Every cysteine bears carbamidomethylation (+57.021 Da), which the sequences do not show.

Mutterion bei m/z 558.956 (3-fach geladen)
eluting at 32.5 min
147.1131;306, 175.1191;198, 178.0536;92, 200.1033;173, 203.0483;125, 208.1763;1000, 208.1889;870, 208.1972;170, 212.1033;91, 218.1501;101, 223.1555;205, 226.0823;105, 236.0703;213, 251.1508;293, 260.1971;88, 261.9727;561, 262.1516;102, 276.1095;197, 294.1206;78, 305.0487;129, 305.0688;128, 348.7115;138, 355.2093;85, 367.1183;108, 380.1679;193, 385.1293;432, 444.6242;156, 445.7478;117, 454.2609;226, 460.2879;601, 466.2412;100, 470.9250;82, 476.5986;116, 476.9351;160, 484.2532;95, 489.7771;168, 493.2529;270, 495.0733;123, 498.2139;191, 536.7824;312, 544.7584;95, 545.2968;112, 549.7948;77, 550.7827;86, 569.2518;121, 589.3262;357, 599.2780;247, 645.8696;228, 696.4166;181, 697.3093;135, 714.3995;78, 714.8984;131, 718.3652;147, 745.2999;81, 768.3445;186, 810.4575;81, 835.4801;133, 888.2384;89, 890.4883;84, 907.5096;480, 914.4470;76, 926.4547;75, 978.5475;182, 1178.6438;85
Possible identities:
1. SCHLAQAPNHVVVSR 99%
Matched intensity: 41%
Bonds covered: 11 of 14
Measured neutral mass: 1673.846 Da
Termini: one end was not made by the enzyme
Fragment ions:
175.1191 y1 +R
262.1516 y2 +S
460.2879 y4 +VV
696.4166 y6 +HV
348.7115 y6^2
810.4575 y7 +N
907.5096 y8 +P
454.2609 y8^2
978.5475 y9 +A
489.7771 y9^2
589.3262 y11^2 +AQ
645.8696 y12^2 +L
714.3995 y13^2 +H
476.5986 y13^3
385.1293 b3 +SCH
498.2139 b4 +L
569.2518 b5 +A
697.3093 b6 +Q
768.3445 b7 +A
890.4883 y8-17
445.7478 y8-17^2
545.2968 y10-17^2
367.1183 b3-18
599.2780 b11-18^2
476.9351 y13^3 iso1
714.8984 y13^2 iso1

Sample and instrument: This one is from Mus musculus. Sample details: material: cerebrospinal fluid. Protein cleavage by trypsin. The instrument in this experiment was Q Exactive HF; ions were fragmented by HCD.